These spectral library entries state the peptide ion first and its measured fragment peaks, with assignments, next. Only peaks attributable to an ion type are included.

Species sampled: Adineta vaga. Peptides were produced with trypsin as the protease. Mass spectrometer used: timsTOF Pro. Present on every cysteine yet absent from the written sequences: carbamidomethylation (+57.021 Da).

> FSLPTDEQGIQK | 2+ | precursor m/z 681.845
{207.1094, 0.050} a2
{275.1720, 0.070} y2
{330.1796, 0.150} b3-H2O
{445.2420, 0.038} b4
{445.2769, 0.068} y4
{508.2570, 0.711} y9(2+)
{564.7997, 0.183} y10(2+)
{628.2618, 0.053} int(PTDEQG)
{673.3339, 0.097} precursor-NH3(2+)
{702.3760, 0.178} y6
{817.4026, 0.130} y7
{918.4523, 0.195} y8
{997.4893, 0.061} y9-H2O
{1015.5051, 1.000} y9
{1128.5865, 0.078} y10
Confidence: 0.99

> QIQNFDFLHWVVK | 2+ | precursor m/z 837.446
{214.1555, 0.064} a2
{246.1824, 0.071} y2
{345.2504, 0.085} y3
{352.1992, 0.052} b3-H2O
{353.1820, 0.224} b3-NH3
{370.2086, 0.091} b3
{423.2106, 0.142} int(HWV)
{437.2328, 0.044} int(LHW)
{466.2398, 0.048} b4-H2O
{467.2249, 0.111} b4-NH3
{522.2820, 0.039} y8(2+)
{531.3289, 0.339} y4
{563.2795, 0.050} b9-H2O(2+)
{584.2986, 0.037} int(FLHW)
{614.2928, 0.175} b5-NH3
{631.3162, 0.062} b5
{652.8448, 0.083} y10(2+)
{656.3156, 0.077} b10-H2O(2+)
{656.8171, 0.079} b10-NH3(2+)
{668.3885, 0.363} y5
{705.8513, 0.069} b11-H2O(2+)
{706.3532, 0.080} b11-NH3(2+)
{707.8674, 0.115} y11-H2O(2+)
{708.3582, 0.183} y11-NH3(2+)
{716.8741, 0.201} y11(2+)
{729.3290, 0.145} b6-NH3
{755.3906, 0.045} b12-H2O(2+)
{755.8880, 0.089} b12-NH3(2+)
{781.4734, 0.188} y6
{828.4392, 0.654} precursor-H2O(2+)
{828.9353, 1.000} precursor-NH3(2+)
{928.5402, 0.120} y7
{988.4900, 0.072} b8-H2O
{1043.5658, 0.186} y8
{1044.5627, 0.234} y8+i
{1126.5360, 0.128} b9-NH3
{1190.6290, 0.156} y9
{1304.6744, 0.157} y10
{1415.7124, 0.057} y11-NH3
{1416.7156, 0.076} y11-NH3+i
{1432.7291, 0.070} y11
Confidence: 0.99

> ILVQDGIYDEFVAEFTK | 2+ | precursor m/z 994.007
{400.1850, 0.288} int(VQDG)
{524.2736, 0.432} y4
{569.3332, 0.415} b5
{595.3106, 0.749} y5
{608.3461, 0.605} b6-H2O
{626.3505, 0.865} b6
{694.3784, 0.531} y6
{711.4459, 0.481} a7
{739.4362, 0.827} b7
{822.3813, 0.405} y14-H2O(2+)
{831.3932, 0.574} y14(2+)
{841.4457, 0.230} y7
{871.9274, 0.230} y15-H2O(2+)
{880.9181, 1.000} y15(2+)
{902.4860, 0.311} b8
{937.4647, 0.398} y16(2+)
{970.4925, 0.420} y8
{1085.5099, 0.382} y9
{1248.5786, 0.929} y10
Confidence: 0.99

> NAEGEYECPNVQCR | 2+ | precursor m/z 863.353
{298.1046, 0.091} b3-NH3
{315.1332, 0.062} b3
{335.1499, 0.050} y2
{463.2073, 0.399} y3
{473.1994, 0.077} a5
{483.1863, 0.070} b5-H2O
{501.1939, 0.212} b5
{562.2780, 0.061} y4
{613.2590, 0.067} y9(2+)
{664.2611, 0.138} b6
{676.3212, 0.121} y5
{770.8082, 0.146} y12(2+)
{773.3671, 1.000} y6
{776.2710, 0.072} b7-NH3
{793.3002, 0.180} b7
{933.4008, 0.411} y7
{953.3300, 0.133} b8
{1062.4465, 0.230} y8
{1225.5148, 0.202} y9
{1411.5750, 0.055} y11
Confidence: 0.99

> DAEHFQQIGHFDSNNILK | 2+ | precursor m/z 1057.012
{373.2824, 0.316} y3
{453.1789, 0.387} b4
{688.3972, 0.853} y6
{713.3182, 0.417} b12(2+)
{728.3005, 0.777} b6
{803.4308, 0.188} y7
{830.9237, 0.266} y14(2+)
{856.3620, 0.846} b7
{870.8714, 0.401} b15(2+)
{871.3696, 0.814} b15(2+)+i
{899.4551, 0.408} y15(2+)
{927.4176, 0.548} b16(2+)
{932.4851, 0.202} y8-H2O
{950.4969, 0.193} y8
{963.9845, 0.339} y16(2+)
{969.4407, 0.633} b8
{983.9584, 0.245} b17(2+)
{1026.4634, 0.188} b9
{1048.0049, 1.000} precursor-H2O(2+)
{1144.5767, 0.342} y10
Confidence: 0.99